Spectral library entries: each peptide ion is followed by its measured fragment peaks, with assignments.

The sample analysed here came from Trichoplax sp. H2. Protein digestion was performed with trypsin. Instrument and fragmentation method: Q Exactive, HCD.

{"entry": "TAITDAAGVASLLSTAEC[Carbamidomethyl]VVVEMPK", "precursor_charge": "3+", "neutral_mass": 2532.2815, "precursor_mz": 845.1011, "masses": [120.08, 129.06, 129.10, 130.09, 136.07, 145.10, 147.11, 157.13, 171.08, 171.15, 173.09, 175.12, 185.13, 197.13, 199.14, 199.18, 201.12, 215.14, 217.08, 226.15, 229.12, 235.14, 240.13, 241.15, 244.16, 252.11, 254.15, 286.18, 312.15, 345.14, 348.19, 375.21, 387.22, 470.74, 472.24, 486.23, 502.25, 504.25, 573.29, 587.29, 603.32, 644.32, 687.33, 701.34, 702.38, 768.38, 782.40, 800.41, 801.44, 808.40, 830.43, 871.44, 940.47, 961.48, 974.49, 980.48, 1090.53, 1143.54, 1161.56, 1262.60, 1313.63, 1349.63, 1462.71, 1575.80], "heights": [415, 87, 330, 188, 252, 562, 346, 86, 90, 160, 765, 73, 185, 73, 152, 173, 172, 89, 69, 145, 88, 63, 61, 97, 999, 62, 88, 291, 67, 87, 97, 585, 166, 178, 75, 77, 70, 362, 162, 70, 350, 76, 61, 209, 308, 66, 95, 307, 230, 81, 64, 90, 182, 272, 67, 79, 365, 66, 221, 163, 210, 445, 161, 62], "ann": ["", "internal AG", "y1-H2O", "y1-NH3", "", "a2", "y1", "internal AI-CO", "", "internal VV-CO", "b2", "", "internal AI", "internal IT-H2O", "internal VV", "", "internal SL", "internal IT", "internal TD", "y2-H2O", "internal VE", "", "", "", "y2", "", "", "b3", "", "", "", "y3", "b4", "", "y8-H2O²⁺", "y4-H2O", "b5", "y4", "b6", "", "y5", "b7", "", "b8", "y6", "", "b9-H2O", "b9", "y7", "", "", "b10", "b11-H2O", "y8", "", "", "y9", "y10-H2O", "y10", "y11", "", "y12", "y13", "y14"]}
Conf.: high, 99%

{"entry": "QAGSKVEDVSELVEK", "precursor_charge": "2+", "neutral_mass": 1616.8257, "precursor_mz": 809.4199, "masses": [129.09, 129.10, 130.09, 131.08, 132.10, 136.08, 141.07, 145.06, 147.11, 159.08, 169.06, 172.11, 173.06, 181.06, 182.09, 186.09, 187.07, 195.11, 197.13, 199.18, 217.08, 226.12, 240.13, 243.13, 244.13, 249.16, 256.09, 258.14, 274.10, 276.15, 313.11, 313.15, 331.16, 332.11, 359.16, 375.22, 401.21, 401.71, 488.31, 504.27, 517.28, 520.28, 554.29, 556.76, 607.31, 619.29, 622.32, 704.37, 706.32, 709.87, 719.29, 791.91, 798.37, 800.42, 800.91, 803.45, 832.36, 834.32, 840.40, 850.38, 965.40, 1002.48, 1047.51, 1146.58], "heights": [44, 971, 52, 167, 502, 194, 50, 44, 226, 211, 42, 54, 70, 43, 49, 51, 250, 56, 60, 42, 42, 213, 73, 173, 120, 136, 121, 145, 74, 236, 46, 65, 42, 70, 47, 143, 45, 54, 58, 146, 46, 45, 46, 49, 171, 118, 58, 150, 159, 49, 45, 73, 52, 463, 999, 65, 46, 42, 61, 162, 72, 109, 101, 73], "ann": ["", "y1-H2O", "y1-NH3", "", "", "", "", "", "y1", "", "", "a2", "", "", "b2-H2O", "", "", "", "", "", "", "", "", "", "", "", "", "y2-H2O", "", "y2", "", "", "", "", "", "y3", "", "", "y4", "", "", "", "b6-NH3", "b11-H2O²⁺", "", "", "", "", "", "y13²⁺", "", "", "", "precursor-H2O²⁺", "precursor-NH3²⁺", "y7", "", "", "", "", "", "", "y9", "y10"]}
Conf.: high, 99%

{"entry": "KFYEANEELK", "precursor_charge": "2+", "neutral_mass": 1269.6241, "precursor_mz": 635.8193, "masses": [96.76, 101.07, 101.11, 102.06, 110.07, 119.08, 120.08, 129.10, 129.11, 130.09, 136.08, 145.10, 147.11, 157.13, 158.09, 159.11, 175.12, 185.13, 187.11, 187.14, 202.08, 203.10, 218.15, 227.05, 228.13, 231.15, 234.09, 234.14, 242.19, 244.09, 244.17, 246.13, 247.14, 259.14, 260.20, 261.97, 262.09, 276.17, 283.14, 284.16, 289.19, 298.21, 321.18, 348.16, 371.23, 389.24, 434.25, 439.23, 618.36, 665.26, 703.37, 777.47, 796.39, 831.42, 832.40, 834.38, 895.42, 896.44, 944.51, 993.48, 995.46, 1008.50, 1011.44, 1142.54], "heights": [54, 24, 24, 31, 31, 202, 59, 999, 26, 135, 108, 20, 221, 82, 22, 331, 287, 33, 87, 16, 73, 19, 26, 30, 28, 85, 32, 17, 22, 17, 33, 19, 24, 17, 136, 61, 184, 60, 18, 23, 23, 26, 80, 19, 19, 26, 22, 16, 24, 30, 73, 79, 17, 16, 107, 57, 51, 17, 24, 15, 227, 22, 21, 117], "ann": ["", "", "a1", "E immonium", "", "", "F immonium", "y1-H2O", "", "y1-NH3", "Y immonium", "", "y1", "", "", "", "", "", "", "", "", "", "", "", "", "", "", "", "y2-H2O", "", "", "", "", "b2-NH3", "y2", "", "", "b2", "", "", "", "", "", "", "y3-H2O", "y3", "", "b3", "", "", "", "", "", "", "y7", "", "", "", "", "", "y8", "", "b8", "y9"]}
Conf.: high, 99%